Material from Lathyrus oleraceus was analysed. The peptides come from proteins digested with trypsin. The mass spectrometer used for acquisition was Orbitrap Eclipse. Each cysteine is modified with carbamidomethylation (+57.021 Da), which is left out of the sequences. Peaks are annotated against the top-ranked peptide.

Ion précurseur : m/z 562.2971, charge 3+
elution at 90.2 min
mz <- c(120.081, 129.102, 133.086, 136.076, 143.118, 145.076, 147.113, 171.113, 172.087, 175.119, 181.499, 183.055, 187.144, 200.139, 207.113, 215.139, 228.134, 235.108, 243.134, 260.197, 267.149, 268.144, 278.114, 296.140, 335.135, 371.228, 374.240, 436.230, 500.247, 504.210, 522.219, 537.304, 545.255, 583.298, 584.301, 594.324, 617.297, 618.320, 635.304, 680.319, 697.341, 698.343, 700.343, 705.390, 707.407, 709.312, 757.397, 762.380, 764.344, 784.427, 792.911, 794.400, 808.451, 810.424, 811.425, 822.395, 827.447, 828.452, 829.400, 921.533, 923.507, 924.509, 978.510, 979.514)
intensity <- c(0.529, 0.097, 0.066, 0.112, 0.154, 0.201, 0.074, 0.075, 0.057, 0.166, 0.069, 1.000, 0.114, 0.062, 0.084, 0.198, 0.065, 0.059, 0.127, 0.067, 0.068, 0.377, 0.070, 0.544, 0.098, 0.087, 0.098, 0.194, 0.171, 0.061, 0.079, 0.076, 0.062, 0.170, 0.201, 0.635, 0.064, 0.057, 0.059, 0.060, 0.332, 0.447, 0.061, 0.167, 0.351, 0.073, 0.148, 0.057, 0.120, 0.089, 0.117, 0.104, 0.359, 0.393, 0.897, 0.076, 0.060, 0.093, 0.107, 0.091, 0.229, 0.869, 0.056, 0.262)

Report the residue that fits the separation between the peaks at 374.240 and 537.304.
Observed difference: 163.064. Matching residue: tyrosine (Y). Residue mass: 163.063.

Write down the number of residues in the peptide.
15 amino acid residues.

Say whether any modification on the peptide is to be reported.
No, there is none to report.

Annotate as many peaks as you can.
147.113 is y1; 260.197 is y2; 374.240 is y3; 537.304 is y4; 594.324 is y5; 707.407 is y6; 808.451 is y7; 921.533 is y8; 243.134 is b2; 635.304 is b6; 764.344 is b7; 129.102 is y1-H2O; 617.297 is b6-H2O; 215.139 is a2; 335.135 is internal-GYN; 120.081 is imm. F; 136.076 is imm. Y

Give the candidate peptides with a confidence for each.
IESSFAELTLGYNLK (prob. 0.99)